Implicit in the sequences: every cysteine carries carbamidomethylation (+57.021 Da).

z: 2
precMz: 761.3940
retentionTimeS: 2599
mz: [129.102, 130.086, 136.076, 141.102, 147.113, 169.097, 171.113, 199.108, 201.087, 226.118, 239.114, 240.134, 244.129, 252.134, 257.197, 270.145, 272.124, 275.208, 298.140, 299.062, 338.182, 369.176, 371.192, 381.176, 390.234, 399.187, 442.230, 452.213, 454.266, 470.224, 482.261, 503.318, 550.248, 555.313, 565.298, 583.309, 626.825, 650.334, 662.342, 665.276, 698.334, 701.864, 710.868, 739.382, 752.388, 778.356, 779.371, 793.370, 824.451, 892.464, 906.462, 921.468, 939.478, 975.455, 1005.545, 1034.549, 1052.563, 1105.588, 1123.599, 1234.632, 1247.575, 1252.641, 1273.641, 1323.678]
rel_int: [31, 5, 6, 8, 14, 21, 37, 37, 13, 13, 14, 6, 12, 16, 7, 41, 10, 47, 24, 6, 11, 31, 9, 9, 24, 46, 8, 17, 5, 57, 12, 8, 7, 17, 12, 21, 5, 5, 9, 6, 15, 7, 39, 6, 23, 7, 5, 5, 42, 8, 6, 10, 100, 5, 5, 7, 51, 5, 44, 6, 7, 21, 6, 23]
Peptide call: TPAEAIN[+0.9840]GTYIDKK, very high, 99%
Modifications: deamidation on N7
Elemental formula: C67H108N16O24
Mass error: +0.8 ppm
Matched intensity: 89%
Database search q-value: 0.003
Protein: 40s ribosomal protein s11 (A0A0F7SWC9)
Location: 144-157
Protein's organism: Phaffia rhodozyma
Residues whose order the peaks leave open: G8-Y10
Ion assignments:
y8	939.478
b5	470.224
y9	1052.563
y2	275.208
b4	399.187
y10	1123.599
y7	824.451
b3	270.145
y13²⁺	710.868
b2	199.108
a2	171.113
int(PAEA)	369.176
y1-H2O	129.102
y3	390.234
int(PAE)	298.140
y12	1323.678
precursor-H2O²⁺	752.388
int(PA)	169.097
y11	1252.641
b6	583.309
a6	555.313
b5-H2O	452.213
b3-H2O	252.134
b7	698.334
y1	147.113
int(AE)	201.087
int(DK)	244.129
int(PAEAI)	482.261
b6-H2O	565.298
int(AEA)	272.124
y8-H2O	921.468
b4-H2O	381.176
y12²⁺	662.342
a4	371.192
int(PA-CO)	141.102
y4	503.318
a5	442.230
b12	1247.575
y2-H2O	257.197
y9-H2O	1034.549
y13-H2O²⁺	701.864
y11-H2O	1234.632
imm(Y)	136.076
y1-NH3	130.086
y11²⁺	626.825
y10-H2O	1105.588

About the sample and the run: The biological source of the sample is Phaffia rhodozyma. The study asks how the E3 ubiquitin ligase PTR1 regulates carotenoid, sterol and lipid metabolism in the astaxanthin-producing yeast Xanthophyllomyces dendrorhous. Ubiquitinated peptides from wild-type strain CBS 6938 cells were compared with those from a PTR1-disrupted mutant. Experimental condition: strain: CBS 6938; genotype: wild type; material: cells; time: 12 h culture; extract: K-ε-GG ubiquitin remnant peptide enrichment. The proteins were cleaved with trypsin. Tandem mass spectra were obtained on Q Exactive HF-X by means of HCD fragmentation.